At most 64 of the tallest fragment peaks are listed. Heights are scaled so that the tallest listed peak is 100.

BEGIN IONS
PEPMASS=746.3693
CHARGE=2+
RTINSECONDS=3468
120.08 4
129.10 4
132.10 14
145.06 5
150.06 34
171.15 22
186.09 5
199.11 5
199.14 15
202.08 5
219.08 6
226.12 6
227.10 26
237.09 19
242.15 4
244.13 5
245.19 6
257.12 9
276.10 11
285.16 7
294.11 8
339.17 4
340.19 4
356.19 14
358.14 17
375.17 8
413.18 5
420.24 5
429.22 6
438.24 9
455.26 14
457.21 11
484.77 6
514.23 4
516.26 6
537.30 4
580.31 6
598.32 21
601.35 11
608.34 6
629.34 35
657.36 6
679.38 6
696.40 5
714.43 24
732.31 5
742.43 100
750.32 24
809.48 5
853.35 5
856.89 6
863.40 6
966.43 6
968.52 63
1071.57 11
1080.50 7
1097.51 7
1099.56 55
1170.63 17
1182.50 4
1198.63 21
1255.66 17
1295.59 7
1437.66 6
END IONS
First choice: RDMIILPEMVGSM
ID confidence: confident, 99%
Calculated mass: 1490.7295 Da | Intensity explained: 69% | Bonds covered: 9 of 12 | Protein's organism: Homo sapiens | Measured neutral mass: 1490.724 Da | Residues the ladder does not order: R1-I4
Identified fragments: 145.06 internal-GS, 150.06 y1, 199.11 internal-PE-CO, 219.08 y2-H2O, 226.12 internal-VGS-H2O, 227.10 internal-PE, 237.09 y2, 244.13 internal-VGS, 276.10 y3-H2O, 294.11 y3, 340.19 internal-LPE, 358.14 internal-PEM, 375.17 y4-H2O, 420.24 b7++, 457.21 internal-PEMV, 484.77 b8++, 514.23 internal-PEMVG, 516.26 b4, 601.35 a5, 629.34 b5, 714.43 a6, 732.31 y7-H2O, 742.43 b6, 750.32 y7, 863.40 y8, 968.52 b8, 1071.57 a9, 1099.56 b9, 1170.63 a10, 1198.63 b10, 1255.66 b11

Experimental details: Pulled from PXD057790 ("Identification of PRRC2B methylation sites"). Source species: Homo sapiens. Experimental condition: strain: HEK 293T; extract: chymotrypsin digest. Protein digestion was performed with chymotrypsin. Data were collected with HCD fragmentation on Q Exactive.